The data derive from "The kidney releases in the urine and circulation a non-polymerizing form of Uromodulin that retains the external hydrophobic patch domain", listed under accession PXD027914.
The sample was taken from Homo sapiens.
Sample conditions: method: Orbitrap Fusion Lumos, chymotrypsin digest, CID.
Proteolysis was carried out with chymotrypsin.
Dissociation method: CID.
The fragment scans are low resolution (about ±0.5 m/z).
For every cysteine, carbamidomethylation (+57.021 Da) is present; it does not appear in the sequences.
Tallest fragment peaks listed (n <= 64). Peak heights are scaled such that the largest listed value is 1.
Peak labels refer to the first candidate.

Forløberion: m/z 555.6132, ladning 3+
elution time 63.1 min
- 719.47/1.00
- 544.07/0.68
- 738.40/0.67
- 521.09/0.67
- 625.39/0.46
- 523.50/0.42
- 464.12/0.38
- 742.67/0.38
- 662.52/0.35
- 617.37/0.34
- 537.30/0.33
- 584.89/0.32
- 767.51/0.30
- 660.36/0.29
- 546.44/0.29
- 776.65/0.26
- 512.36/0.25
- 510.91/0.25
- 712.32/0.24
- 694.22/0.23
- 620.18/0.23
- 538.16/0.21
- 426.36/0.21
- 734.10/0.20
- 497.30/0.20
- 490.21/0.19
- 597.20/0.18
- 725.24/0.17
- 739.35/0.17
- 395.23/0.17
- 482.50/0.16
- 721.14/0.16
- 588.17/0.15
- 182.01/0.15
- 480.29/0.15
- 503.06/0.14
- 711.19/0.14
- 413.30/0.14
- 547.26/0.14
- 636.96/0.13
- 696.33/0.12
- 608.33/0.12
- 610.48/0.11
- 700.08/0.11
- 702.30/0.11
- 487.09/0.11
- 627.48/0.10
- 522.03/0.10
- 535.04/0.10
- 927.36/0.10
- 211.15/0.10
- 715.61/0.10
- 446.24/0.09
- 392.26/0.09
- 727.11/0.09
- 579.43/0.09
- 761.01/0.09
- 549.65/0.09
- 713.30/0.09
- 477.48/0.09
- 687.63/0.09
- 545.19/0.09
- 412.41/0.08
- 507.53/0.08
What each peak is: 182.01 [y1 +Y]; 395.23 [y3 +GR]; 597.20 [y5 +DS]; 712.32 [y6 +D]; 927.36 [y8 +SQ]; 464.12 [y8++]; 521.09 [y9++ +L]; 584.89 [y10++ +Q]; 426.36 [b4]; 497.30 [b5 +A]; 625.39 [b6 +Q]; 738.40 [b7 +L]; 413.30 [b8++ +S]; 477.48 [b9++ +Q]; 535.04 [b10++ +D]; 742.67 [b14++]; 480.29 [b5-NH3]; 608.33 [b6-NH3]; 549.65 [p-H2O+++]; 713.30 [y6 iso1]; 739.35 [b7 iso1]
First choice: VVNIAQLSQDDSGRY [confident]
PTMs: none; Chemical formula: C70H113N21O26; Mass error: +0.7 ppm; Intensity explained: 36%; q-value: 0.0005; Protein's organism: Homo sapiens; Observed mass: 1663.818 Da